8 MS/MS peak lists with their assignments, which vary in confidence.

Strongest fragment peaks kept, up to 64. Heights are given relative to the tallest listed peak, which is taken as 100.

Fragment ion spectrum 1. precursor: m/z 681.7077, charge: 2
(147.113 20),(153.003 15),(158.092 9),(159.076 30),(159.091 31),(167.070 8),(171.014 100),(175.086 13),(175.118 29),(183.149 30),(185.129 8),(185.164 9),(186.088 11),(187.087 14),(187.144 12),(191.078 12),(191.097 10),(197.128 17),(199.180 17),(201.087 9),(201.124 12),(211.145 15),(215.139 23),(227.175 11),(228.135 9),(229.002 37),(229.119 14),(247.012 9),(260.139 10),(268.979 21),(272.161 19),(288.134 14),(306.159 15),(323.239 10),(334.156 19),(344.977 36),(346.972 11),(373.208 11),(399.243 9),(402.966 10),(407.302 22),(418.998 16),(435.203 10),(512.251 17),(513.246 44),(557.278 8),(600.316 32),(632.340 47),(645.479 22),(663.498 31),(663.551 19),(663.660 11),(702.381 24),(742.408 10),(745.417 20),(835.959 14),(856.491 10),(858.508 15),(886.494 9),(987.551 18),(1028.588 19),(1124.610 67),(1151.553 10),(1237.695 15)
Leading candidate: not identified

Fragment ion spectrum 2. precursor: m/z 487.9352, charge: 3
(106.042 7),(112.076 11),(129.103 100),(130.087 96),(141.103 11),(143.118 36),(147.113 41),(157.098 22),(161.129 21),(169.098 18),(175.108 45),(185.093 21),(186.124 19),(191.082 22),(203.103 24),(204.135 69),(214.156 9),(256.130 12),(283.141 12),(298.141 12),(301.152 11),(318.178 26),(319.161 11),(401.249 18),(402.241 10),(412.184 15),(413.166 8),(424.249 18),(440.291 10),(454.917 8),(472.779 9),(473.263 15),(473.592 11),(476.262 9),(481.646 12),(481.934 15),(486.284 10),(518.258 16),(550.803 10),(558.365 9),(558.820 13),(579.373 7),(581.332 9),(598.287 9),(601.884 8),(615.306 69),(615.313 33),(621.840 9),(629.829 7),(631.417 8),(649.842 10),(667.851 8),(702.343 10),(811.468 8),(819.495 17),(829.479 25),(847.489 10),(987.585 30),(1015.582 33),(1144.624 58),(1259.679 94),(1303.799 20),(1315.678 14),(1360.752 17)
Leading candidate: no reliable match

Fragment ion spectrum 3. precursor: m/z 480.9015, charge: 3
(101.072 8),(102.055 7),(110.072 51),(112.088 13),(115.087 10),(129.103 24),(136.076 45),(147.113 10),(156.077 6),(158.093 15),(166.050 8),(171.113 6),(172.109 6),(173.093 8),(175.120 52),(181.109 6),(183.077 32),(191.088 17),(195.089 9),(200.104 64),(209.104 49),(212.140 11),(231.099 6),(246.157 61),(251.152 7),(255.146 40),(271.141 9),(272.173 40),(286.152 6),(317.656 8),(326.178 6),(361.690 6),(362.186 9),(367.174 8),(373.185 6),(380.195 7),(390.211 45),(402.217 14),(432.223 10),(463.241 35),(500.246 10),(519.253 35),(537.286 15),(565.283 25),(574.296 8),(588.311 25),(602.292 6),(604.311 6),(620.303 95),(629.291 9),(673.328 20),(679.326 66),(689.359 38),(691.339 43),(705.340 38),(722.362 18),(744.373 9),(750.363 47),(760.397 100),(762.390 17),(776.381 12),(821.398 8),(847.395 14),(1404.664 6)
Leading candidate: EPNPRQADRSDR [30%] or another sequence or form [70%]
Annotated peaks: imm(Q) (101.07); a1 (102.06); imm(R-NH3) (112.09); y1-NH3 (158.09); y1 (175.12); b6++ (361.69); b6-NH3 (705.34); b6 (722.36); b7-NH3 (776.38); y7 (847.40)

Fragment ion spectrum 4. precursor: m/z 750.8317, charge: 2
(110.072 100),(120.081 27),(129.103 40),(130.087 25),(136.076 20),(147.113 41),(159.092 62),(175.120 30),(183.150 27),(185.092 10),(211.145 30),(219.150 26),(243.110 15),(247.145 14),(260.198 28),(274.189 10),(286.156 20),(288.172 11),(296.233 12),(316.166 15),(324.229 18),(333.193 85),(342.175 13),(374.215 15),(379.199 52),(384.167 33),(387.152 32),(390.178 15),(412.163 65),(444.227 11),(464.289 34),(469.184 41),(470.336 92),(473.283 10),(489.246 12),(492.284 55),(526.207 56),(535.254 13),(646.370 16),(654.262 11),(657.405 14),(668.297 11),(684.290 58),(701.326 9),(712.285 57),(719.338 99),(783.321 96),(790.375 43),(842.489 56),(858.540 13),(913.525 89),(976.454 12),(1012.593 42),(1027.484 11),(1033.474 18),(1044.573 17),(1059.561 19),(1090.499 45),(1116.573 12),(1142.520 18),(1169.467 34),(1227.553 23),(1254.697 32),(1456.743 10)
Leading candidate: (pyro)-QESAERSPAEEER [35%] or another sequence or form [65%]
Annotated peaks: y1 (175.12); y2-H2O (286.16); b6 (684.29)

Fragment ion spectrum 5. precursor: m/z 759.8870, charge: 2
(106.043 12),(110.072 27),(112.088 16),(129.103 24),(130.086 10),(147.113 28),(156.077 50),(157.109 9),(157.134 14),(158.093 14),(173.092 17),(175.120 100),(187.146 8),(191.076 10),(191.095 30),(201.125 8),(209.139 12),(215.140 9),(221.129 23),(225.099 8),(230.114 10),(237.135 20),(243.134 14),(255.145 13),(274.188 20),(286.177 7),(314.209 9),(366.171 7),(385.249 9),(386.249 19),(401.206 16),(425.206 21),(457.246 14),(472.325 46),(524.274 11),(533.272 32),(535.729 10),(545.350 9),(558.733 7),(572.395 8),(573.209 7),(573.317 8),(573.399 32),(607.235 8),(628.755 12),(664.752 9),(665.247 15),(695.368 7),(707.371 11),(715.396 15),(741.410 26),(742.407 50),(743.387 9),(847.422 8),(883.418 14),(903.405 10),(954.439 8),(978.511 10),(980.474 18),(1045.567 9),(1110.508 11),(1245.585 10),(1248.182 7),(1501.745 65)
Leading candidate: AGTPSGGGDFEIRVR [50%] or another sequence or form [50%]
Annotated peaks: imm(R-NH3) (112.09); y1-H2O (157.11); y1-NH3 (158.09); y1 (175.12); b3 (230.11); y2 (274.19); b13 (1245.59)

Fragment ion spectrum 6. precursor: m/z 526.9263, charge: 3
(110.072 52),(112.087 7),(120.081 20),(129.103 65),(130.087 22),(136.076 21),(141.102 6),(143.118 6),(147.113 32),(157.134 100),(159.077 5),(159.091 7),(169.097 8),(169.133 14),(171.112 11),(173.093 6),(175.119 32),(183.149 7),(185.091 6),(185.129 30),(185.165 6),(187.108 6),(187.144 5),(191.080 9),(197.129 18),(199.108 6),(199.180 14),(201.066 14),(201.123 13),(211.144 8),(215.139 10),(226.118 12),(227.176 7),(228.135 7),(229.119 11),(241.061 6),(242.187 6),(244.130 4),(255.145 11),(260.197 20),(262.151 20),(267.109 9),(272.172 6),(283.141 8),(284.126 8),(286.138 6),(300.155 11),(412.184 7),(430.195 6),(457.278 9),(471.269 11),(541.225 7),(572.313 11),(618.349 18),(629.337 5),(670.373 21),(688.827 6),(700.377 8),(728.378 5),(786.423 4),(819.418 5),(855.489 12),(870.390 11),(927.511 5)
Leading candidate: none found

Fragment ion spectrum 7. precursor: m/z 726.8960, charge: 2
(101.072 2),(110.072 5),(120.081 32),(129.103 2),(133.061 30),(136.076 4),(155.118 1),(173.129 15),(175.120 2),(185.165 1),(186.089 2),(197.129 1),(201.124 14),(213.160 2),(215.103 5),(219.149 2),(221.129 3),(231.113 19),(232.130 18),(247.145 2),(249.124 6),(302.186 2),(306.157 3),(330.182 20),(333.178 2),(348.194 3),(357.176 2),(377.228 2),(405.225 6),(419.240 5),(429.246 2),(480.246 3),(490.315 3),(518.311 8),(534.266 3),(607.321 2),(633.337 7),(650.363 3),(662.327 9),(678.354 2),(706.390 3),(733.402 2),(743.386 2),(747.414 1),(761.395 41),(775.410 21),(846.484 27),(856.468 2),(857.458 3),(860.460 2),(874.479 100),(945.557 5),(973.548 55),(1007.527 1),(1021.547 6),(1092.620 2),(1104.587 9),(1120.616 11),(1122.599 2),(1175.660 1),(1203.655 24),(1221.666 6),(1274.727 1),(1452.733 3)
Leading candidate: no reliable match

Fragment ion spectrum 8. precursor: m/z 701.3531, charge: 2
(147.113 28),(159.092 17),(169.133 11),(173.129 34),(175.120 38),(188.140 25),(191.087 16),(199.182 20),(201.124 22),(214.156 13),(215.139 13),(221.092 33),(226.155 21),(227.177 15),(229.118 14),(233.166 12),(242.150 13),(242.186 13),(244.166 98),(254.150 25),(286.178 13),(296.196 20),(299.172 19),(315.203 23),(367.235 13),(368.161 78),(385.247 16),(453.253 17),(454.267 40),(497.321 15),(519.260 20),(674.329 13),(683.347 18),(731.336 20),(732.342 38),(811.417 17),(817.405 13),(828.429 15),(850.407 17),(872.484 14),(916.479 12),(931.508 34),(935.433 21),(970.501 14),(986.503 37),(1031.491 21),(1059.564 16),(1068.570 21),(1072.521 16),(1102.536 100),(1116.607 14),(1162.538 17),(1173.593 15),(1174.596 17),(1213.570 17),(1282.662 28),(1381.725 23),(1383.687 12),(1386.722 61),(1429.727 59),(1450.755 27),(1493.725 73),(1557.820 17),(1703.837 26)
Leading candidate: VEAWVDEAVGAGAK [60%] or another sequence or form [40%]
Annotated peaks: y1 (147.11); imm(W) (159.09); a2 (201.12); b2 (229.12); y9 (817.41); y10 (916.48); y11 (1102.54); y12 (1173.59); y12 isotope (1174.60)

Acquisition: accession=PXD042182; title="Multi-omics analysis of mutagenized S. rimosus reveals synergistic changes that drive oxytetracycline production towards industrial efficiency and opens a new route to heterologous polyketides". The sample comes from Streptomyces rimosus subsp. rimosus. Digestion: trypsin. Instrument of acquisition: Q Exactive HF. Note that fragments of known charge are reported as if singly charged.